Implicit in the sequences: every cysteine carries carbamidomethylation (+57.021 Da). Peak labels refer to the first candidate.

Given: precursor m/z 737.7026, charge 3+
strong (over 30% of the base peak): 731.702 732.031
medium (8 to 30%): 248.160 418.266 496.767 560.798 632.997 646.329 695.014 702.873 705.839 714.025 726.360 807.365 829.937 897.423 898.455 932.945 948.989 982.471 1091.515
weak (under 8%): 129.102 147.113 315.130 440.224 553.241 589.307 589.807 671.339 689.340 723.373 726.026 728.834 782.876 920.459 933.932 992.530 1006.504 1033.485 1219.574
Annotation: {"p-17^3+": 732.031, "p-18^3+": 731.702, "b13^2+": 646.329, "y15^2+": 829.937, "y16^2+": 898.455, "b11^2+": 560.798, "y7": 807.365, "b14^2+": 702.873, "y2": 248.160, "b19^2+": 982.471, "b17^2+": 897.423, "b18^2+": 932.945, "b10^2+": 496.767, "y17^2+": 948.989, "y10": 1091.515, "y4": 418.266, "y20^3+": 714.025, "y19^3+": 695.014, "y18^3+": 671.339, "b6": 553.241, "b9^2+": 440.224, "y1": 147.113, "y11": 1219.574, "y8": 920.459, "b12^2+ iso1": 589.807, "b12^2+": 589.307, "b4": 315.130, "b10": 992.530, "y18^2+": 1006.504, "b15^2+": 782.876, "y13^2+": 723.373, "y1-18": 129.102}
Sequence: AGADTHGRLLQGNICNDAVTK - confident, 99%
Mods: only the fixed ones; Elemental formula: C90H151N31O32S; Theoretical neutral mass: 2210.0862 Da; Mass error: -0.1 ppm; Intensity explained: 89%; Bond coverage: 18 of 20

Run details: For these spectra the fragmentation method was HCD. Material: synthetic peptides.